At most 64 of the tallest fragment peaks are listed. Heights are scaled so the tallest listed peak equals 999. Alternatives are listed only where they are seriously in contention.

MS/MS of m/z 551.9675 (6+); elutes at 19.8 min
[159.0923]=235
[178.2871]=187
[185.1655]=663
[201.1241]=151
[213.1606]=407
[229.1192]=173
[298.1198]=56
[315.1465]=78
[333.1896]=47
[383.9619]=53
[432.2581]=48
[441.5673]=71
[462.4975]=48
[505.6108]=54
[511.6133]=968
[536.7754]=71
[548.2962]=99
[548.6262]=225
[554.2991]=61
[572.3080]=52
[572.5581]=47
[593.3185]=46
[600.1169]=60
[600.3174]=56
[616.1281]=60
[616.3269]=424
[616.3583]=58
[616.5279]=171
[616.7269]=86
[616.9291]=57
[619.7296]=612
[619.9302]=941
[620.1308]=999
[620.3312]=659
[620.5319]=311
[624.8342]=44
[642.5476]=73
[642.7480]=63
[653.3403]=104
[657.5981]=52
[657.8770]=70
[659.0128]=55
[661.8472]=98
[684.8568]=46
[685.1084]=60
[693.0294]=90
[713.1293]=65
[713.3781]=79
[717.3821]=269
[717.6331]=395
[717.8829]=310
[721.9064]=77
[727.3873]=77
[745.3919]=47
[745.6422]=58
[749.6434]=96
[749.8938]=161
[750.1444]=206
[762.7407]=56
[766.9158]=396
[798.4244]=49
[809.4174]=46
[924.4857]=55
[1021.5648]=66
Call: VIVELQTHTPLTQWQPLHIHHAASHVTGR
Est. probability: 99%
Modifications: none; Calculated monoisotopic mass: 3305.7534 Da; Cleavages seen: 14 of 28; Protein match: Selenocysteine-specific elongation factor (selB, P14081); Organism: Escherichia coli; Observed mass: 3305.761 Da; Order not shown by the fragments: V1-I2, V3-T9, P10-L11, P16-L17, A23-H25, T27-R29
Fragment assignments: 333.1896 is y3, 432.2581 is y4, 727.3873 is y7, 798.4244 is y8, 536.7754 is y10^2, 593.3185 is y11^2, 661.8472 is y12^2, 441.5673 is y12^3, 766.9158 is y14^2, 511.6133 is y14^3, 554.2991 is y15^3, 616.3269 is y16^3, 659.0128 is y17^3, 762.7407 is y20^3, 213.1606 is b2, 1021.5648 is b9, 616.3583 is b11^2, 653.3403 is y12-NH3^2, 657.8770 is b12-H2O^2, 721.9064 is b13-H2O^2, 185.1655 is a2, 159.0923 is immonium W

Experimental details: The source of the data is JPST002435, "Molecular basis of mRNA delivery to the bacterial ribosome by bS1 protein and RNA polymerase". Material from Escherichia coli was analysed. Conditions of this sample: fraction: peptide SEC fraction 6. Cleavage enzyme: trypsin. The peptide ions were fragmented by HCD; the mass spectrometer was Orbitrap Fusion Lumos.